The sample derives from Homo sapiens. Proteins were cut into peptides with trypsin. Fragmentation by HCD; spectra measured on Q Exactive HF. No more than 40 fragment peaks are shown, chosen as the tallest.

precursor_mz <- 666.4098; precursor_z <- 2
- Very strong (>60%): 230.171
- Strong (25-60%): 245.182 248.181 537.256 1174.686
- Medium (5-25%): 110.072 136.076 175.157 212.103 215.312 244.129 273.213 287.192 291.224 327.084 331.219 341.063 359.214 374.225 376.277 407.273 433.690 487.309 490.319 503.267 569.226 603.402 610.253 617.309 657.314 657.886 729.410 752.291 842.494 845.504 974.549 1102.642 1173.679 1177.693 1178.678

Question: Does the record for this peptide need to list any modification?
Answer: Yes, it bears a TMT 6/10/11-plex tag on the N-terminus and a TMT 6/10/11-plex tag on K9.

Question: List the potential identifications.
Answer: (tmt)-GSLGGQINK(tmt) (0.99)

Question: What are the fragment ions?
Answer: cleaved tag at 230.171 | b1 at 287.192 | b2 at 374.225 | y1 at 376.277 | b3 at 487.309 | y2 at 490.319 | y3 at 603.402 | b6 at 729.410 | b7 at 842.494 | y6 at 845.504

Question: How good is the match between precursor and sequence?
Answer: We calculate m/z 666.4060, so the error is +5.7 ppm.

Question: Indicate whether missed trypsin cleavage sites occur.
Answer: No, none.

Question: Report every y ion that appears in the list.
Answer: y1, y2, y3 and y6.

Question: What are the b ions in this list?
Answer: b1, b2, b3, b6 and b7.